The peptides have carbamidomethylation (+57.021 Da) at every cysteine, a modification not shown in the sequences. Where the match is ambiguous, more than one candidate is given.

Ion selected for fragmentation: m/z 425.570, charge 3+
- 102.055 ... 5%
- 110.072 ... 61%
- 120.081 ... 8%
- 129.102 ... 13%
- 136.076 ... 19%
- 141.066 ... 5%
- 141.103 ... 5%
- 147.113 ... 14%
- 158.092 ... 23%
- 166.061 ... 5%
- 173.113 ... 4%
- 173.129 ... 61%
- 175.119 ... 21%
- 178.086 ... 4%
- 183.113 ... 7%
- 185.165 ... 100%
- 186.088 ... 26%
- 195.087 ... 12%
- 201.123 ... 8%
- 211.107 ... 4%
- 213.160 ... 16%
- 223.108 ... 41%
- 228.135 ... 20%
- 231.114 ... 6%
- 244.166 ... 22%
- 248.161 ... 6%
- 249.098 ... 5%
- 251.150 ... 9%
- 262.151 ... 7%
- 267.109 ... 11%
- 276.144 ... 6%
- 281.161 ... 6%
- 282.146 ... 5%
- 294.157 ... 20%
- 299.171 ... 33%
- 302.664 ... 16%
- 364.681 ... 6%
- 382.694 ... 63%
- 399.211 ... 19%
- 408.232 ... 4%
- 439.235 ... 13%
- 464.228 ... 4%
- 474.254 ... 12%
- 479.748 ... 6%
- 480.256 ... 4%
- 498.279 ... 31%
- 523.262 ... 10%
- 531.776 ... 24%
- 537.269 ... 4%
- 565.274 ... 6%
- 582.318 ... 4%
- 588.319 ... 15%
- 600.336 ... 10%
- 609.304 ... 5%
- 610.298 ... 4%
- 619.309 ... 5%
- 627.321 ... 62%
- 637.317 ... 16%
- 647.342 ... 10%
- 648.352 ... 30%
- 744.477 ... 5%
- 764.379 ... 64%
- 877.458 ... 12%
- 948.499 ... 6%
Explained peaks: 175.119 [y1 +R] | 262.151 [y2 +S] | 399.211 [y3 +H] | 498.279 [y4 +V] | 627.321 [y5 +E] | 764.379 [y6 +H] | 382.694 [y6++] | 877.458 [y7 +L] | 439.235 [y7++] | 948.499 [y8 +A] | 531.776 [y9++ +N] | 588.319 [y10++ +L] | 213.160 [b2 +VL] | 158.092 [y1-NH3] | 610.298 [y5-NH3] | 523.262 [y9-NH3++] | 185.165 [a2] | 186.088 [int(NA)] | 228.135 [int(LN)] | 249.098 [int(HE-H2O)] | 251.150 [int(LH)] | 267.109 [int(HE)] | 299.171 [int(LNA)] | 102.055 [imm E] | 110.072 [imm H]
Top hit: VLNALHEVHSR (99%)
Formula: C55H91N19O16 | Matched intensity: 61% | Cleavages seen: 10 of 10 | Precursor neutral mass: 1273.688 Da

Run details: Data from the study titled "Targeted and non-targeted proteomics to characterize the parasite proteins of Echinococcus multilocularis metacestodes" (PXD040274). The sample analysed here came from Echinococcus multilocularis. Experimental condition: material: metacestode vesicle tissue; method: nanoLC C18, Q Exactive, data-dependent label-free. Proteins were subjected to digestion with trypsin. Fragmentation by HCD.